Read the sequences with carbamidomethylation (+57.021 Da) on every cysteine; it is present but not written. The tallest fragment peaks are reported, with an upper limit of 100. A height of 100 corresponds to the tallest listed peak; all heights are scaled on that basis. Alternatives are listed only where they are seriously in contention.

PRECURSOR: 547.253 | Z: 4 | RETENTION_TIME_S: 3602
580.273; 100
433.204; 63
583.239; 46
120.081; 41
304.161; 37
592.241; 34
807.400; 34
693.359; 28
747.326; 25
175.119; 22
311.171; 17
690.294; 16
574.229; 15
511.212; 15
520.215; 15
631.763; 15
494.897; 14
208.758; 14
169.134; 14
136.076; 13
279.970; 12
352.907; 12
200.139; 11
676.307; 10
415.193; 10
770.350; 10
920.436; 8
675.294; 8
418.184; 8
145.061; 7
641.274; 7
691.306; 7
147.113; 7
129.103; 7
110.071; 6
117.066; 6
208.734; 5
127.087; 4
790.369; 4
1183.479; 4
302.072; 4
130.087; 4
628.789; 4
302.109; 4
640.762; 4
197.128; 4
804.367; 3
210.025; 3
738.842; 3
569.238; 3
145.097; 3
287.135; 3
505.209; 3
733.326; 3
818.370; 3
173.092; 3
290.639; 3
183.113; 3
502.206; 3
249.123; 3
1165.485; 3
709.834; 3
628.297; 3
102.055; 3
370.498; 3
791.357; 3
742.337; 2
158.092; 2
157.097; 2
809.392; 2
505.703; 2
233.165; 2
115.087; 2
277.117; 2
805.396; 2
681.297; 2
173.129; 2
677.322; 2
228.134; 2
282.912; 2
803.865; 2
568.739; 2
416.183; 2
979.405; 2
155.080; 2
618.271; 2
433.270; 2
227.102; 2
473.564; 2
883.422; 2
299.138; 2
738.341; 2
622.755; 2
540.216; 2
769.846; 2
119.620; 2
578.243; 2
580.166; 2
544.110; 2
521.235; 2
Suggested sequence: SGPGYEHGHSSSPVNLFEER
Posterior probability: 99%
Modified residues: none
Elemental formula: C94H136N28O33
Calculated monoisotopic mass: 2184.9825 Da
Fragment ions: 580.273 y4; 433.204 y3; 583.239 b12-H2O++; 120.081 imm. F; 304.161 y2; 592.241 b12++; 807.400 y6; 693.359 y5; 747.326 b15++; 175.119 y1; 311.171 int. PVN; 690.294 b14++; 631.763 b13-H2O++; 169.134 int. PV-CO; 136.076 imm. Y; 200.139 int. NL-CO; 415.193 y3-H2O; 145.061 b2; 110.071 imm. H; 117.066 a2; 127.087 int. GP-CO; 790.369 y6-NH3; 1183.479 b12; 640.762 b13++; 197.128 int. PV; 804.367 b16++ iso1; 287.135 y2-NH3; 505.209 b10++; 290.639 y4++; 249.123 int. FE-CO; 102.055 imm. E; 158.092 y1-NH3; 277.117 int. FE; 681.297 b14-H2O++; 228.134 int. NL; 803.865 b16++; 416.183 y3-NH3; 155.080 int. GP; 299.138 b4

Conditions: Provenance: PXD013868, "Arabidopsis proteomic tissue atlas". Sampled organism(s): Arabidopsis thaliana. Recorded for this sample: strain: Columbia-0; genotype: wild type. Protein cleavage by trypsin. Note that the data were acquired on Q Exactive HF with HCD fragmentation.